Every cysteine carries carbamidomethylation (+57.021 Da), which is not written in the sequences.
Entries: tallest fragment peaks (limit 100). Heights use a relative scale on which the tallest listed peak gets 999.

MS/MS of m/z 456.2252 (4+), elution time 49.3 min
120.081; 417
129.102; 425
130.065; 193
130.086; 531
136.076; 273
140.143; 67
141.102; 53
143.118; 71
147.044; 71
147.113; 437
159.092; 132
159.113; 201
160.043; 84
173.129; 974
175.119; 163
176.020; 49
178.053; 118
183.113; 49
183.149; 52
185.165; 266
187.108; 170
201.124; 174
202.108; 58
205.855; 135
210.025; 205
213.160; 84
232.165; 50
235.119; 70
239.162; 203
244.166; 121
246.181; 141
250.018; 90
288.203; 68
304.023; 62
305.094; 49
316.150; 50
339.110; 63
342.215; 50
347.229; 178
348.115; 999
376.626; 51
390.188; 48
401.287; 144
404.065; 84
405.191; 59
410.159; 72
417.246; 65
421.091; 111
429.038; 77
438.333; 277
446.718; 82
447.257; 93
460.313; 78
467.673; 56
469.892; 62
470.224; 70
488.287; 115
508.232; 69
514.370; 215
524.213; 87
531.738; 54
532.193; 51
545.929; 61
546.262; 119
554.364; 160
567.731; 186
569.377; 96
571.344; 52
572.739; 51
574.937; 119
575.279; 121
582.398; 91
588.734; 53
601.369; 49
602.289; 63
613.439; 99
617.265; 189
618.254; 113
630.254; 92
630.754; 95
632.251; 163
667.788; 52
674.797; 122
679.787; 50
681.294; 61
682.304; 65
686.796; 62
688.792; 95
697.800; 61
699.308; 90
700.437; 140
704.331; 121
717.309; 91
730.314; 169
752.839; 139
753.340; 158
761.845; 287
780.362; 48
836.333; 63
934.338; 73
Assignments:
- y1 +K, 147.11
- y2 +V, 246.18
- y3 +T, 347.23
- y4 +L, 460.31
- y12^2, 704.33
- y12^3, 469.89
- y13^2 +D, 761.85
- y13^3, 508.23
- y14^3 +L, 545.93
- y15^3 +S, 574.94
- b2 +VS, 187.11
- b11^2, 617.27
- y1-H2O, 129.10
- y1-NH3, 130.09
- y5-H2O, 571.34
- y8-H2O^2, 446.72
- y13-H2O^2, 752.84
- y13-NH3^2, 753.34
- a2, 159.11
- int(SLD), 316.15
- Imm-F, 120.08
- y12^3 M+1, 470.22
- y14^3 M+1, 546.26
Peptide: VSLDVNHFAPDELTVK with a potassium ion in place of a proton (+37.956 Da); the site is not settled, 90%
Protein: Heat shock protein beta-1 (HSPB1, P04792)
Residues: 97-112
Organism: Homo sapiens
Precursor neutral mass: 1820.872 Da

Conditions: This one is from Homo sapiens. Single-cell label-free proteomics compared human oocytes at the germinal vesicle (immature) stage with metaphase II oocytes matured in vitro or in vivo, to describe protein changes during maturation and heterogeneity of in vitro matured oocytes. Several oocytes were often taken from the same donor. Sample conditions: material: oocyte (single cell); time: metaphase II; treatment: in vitro maturation. Protease used: trypsin. These are HCD spectra acquired on Q Exactive HF.